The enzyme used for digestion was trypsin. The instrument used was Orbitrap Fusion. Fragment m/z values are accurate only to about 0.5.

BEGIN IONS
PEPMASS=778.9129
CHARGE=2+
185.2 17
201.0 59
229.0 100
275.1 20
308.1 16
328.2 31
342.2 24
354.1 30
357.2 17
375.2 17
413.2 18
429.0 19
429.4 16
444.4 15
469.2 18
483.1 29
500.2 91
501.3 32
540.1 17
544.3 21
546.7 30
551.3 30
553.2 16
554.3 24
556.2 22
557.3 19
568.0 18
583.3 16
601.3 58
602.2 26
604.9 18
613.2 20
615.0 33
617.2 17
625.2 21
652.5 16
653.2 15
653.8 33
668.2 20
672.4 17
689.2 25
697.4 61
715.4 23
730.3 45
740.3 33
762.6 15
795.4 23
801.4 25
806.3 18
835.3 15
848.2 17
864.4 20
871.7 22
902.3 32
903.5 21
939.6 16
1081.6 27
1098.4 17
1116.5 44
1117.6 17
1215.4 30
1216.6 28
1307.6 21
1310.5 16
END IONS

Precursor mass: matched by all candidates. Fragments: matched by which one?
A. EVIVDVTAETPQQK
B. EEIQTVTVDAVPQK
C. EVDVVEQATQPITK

A = EVIVDVTAETPQQK. Matched fragment ions of the b and y series: 11 for A, 5 for B and 1 for C.

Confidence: 99%
Peak identities: 201.0 [a2] | 229.0 [b2] | 275.1 [y2] | 342.2 [b3] | 413.2 [a4] | 500.2 [y4] | 501.3 [y4 isotope] | 556.2 [b5] | 583.3 [y5-H2O] | 601.3 [y5] | 602.2 [y5 isotope] | 730.3 [y6] | 801.4 [y7] | 902.3 [y8] | 903.5 [y8 isotope] | 1116.5 [y10] | 1117.6 [y10 isotope] | 1215.4 [y11] | 1216.6 [y11 isotope]